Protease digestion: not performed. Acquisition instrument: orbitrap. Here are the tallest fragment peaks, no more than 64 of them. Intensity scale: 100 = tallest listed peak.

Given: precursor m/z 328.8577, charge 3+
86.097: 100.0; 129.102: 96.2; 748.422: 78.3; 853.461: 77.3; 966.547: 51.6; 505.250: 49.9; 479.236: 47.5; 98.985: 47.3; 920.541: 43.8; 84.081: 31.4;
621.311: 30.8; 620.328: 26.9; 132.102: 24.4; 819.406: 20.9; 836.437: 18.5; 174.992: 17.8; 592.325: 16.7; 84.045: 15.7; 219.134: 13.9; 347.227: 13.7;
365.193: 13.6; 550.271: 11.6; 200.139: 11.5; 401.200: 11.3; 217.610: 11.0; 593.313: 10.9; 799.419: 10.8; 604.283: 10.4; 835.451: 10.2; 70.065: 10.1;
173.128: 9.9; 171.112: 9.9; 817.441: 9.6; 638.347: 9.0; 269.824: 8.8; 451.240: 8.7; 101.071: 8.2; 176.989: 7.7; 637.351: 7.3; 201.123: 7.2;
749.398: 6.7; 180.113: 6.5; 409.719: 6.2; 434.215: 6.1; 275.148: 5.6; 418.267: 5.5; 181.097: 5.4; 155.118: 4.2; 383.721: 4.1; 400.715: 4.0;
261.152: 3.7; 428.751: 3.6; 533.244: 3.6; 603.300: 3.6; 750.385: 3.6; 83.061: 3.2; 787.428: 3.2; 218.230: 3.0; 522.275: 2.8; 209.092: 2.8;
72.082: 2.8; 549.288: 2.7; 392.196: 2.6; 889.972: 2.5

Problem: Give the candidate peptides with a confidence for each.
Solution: QPRNAAKSL (high, 99%)

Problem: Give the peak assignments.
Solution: imm P at 70.065, imm Q-17 at 84.045, imm K-17 at 84.081, imm L/I at 86.097, a1 at 101.071, y1 at 132.102, int(AK) at 200.139, y2-18 at 201.123, b2-17 at 209.092, y2 at 219.134, b5-18^2 at 275.148, y3 at 347.227, b3-17 at 365.193, b7^2 at 383.721, y4 at 418.267, y8^2 at 428.751, b4-17 at 479.236, b5-18 at 549.288, b5-17 at 550.271, b6-18 at 620.328, b6-17 at 621.311, b6 at 638.347, b7-18 at 748.422, b7-17 at 749.398, b8-18 at 835.451, b8-17 at 836.437, b8 at 853.461

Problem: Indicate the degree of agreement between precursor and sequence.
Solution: We calculate m/z 328.8577, so the error is 0.0 ppm.

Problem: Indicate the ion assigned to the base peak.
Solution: For m/z 86.097, the assignment is imm L/I: the immonium ion of leucine or isoleucine.